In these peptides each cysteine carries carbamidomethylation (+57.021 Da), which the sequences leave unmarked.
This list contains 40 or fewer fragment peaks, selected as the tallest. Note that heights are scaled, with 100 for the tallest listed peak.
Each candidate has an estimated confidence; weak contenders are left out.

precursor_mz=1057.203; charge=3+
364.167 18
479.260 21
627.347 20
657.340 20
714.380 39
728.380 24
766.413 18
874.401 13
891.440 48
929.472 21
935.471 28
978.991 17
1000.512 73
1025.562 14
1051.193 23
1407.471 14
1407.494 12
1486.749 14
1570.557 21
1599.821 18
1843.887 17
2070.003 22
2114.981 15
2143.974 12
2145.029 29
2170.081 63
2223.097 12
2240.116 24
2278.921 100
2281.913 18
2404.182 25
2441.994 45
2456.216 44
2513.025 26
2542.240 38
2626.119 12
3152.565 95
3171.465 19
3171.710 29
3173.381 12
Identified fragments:
1000.51	y9
2170.08	b21
2456.22	y23
714.38	b7
2145.03	y20
935.47	b18(2+)
2404.18	b23
2240.12	y21-H2O
1051.19	parent-H2O(3+)
479.26	y4
929.47	y8
627.35	b6
766.41	y7
978.99	b19(2+)
1843.89	y17
1025.56	b10
2223.10	b22-H2O
Best match: VNKDVASPTIMGLDSNNLSNVAYSSIFANK (fairly confident, 90%)
Chemical formula: C137H221N37O47S; Backbone bonds with an ion: 10 of 29; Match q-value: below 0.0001; Measured neutral mass: 3168.587 Da; Order not fixed by the main ion series: V1-A6, P8-I10, M11-L13, D14-L18, N20-V21, S24-I26, F27-K30

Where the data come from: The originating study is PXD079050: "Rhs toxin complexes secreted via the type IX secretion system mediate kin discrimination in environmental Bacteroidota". The sample derives from Chryseobacterium nematophagum. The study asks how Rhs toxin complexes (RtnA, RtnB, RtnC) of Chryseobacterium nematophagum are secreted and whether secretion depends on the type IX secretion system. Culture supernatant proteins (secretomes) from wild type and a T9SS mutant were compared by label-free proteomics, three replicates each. Digestion protease: trypsin. Source instrument: timsTOF HT.